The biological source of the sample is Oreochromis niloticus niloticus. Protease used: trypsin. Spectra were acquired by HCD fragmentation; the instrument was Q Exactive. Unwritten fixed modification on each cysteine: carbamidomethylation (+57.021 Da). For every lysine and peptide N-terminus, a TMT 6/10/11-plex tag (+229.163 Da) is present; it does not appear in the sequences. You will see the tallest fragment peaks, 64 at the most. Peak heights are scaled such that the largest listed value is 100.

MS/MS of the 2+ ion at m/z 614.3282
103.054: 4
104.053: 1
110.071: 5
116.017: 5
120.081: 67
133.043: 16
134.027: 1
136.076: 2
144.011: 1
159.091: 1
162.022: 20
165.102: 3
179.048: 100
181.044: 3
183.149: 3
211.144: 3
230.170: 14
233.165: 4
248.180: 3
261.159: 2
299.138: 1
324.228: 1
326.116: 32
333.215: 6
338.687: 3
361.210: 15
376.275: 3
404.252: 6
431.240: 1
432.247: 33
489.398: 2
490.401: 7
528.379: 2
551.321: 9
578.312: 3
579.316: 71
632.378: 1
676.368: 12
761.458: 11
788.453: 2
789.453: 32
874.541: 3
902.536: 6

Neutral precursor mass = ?
1226.642 Da, from (m/z − 1.00728) × 2.

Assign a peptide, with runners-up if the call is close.
MAFPIIFC 99%

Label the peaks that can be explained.
y1 (179.048), b3 (579.316), F immonium (120.081), b2 (432.247), b5 (789.453), y2 (326.116), C(cam) immonium (133.043), b1 (361.210), cleaved tag (230.170), b4 (676.368), a5 (761.458), a3 (551.321), a2 (404.252), b6 (902.536), a1 (333.215), internal-IF-CO (233.165), a6 (874.541), internal-PI (211.144), internal-PI-CO (183.149), internal-IF (261.159), internal-PII (324.228), M immonium (104.053)

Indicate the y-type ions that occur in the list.
y1 and y2.

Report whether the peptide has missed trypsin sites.
No site was missed.

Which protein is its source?
Gamma-interferon-inducible lysosomal thiol reductase (ifi30a, A0A669BKN1), residues 137 to 144 (other genes whose proteins hold it: 1).